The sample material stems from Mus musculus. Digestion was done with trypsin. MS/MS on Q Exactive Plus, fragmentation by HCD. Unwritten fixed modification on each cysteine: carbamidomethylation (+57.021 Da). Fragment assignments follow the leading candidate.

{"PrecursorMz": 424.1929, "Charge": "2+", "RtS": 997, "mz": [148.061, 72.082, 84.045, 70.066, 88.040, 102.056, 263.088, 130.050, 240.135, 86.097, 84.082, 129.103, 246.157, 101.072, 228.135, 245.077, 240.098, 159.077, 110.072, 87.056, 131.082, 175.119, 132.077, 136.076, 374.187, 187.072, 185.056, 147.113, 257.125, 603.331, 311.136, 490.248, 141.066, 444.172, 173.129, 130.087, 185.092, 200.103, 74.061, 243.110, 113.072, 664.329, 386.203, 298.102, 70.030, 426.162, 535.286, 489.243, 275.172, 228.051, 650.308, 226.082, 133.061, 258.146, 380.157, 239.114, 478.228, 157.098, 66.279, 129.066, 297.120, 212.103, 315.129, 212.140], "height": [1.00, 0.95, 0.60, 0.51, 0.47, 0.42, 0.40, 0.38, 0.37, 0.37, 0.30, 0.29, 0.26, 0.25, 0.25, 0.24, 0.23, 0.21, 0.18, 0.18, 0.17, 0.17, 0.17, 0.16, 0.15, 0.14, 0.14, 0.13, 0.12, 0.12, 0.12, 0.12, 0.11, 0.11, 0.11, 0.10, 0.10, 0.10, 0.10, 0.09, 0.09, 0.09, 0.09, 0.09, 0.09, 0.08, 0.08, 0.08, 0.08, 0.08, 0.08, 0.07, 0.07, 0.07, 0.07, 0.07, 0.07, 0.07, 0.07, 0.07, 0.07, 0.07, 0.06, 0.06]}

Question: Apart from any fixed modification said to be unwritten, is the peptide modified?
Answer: Modifications to report: none.

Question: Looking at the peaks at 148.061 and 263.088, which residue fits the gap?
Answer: Gap 115.027: aspartate (D), residue mass 115.027.

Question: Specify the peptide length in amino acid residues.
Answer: Residue count: 8.

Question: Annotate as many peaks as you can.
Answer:
ion	m/z
imm(V)	72.082
imm(T)	74.061
imm(E-H2O)	84.045
imm(D)	88.040
imm(Q)	101.072
imm(E)	102.056
y1-H2O+	130.050
a2+	131.082
b2-H2O+	141.066
y1+	148.061
b2+	159.077
b3-H2O+	240.135
y2-H2O+	245.077
b3+	258.146
y2+	263.088
QAD internal	315.129
b4+	386.203
y4-H2O+	444.172

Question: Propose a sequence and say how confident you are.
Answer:
- GTVQQADE, 0.99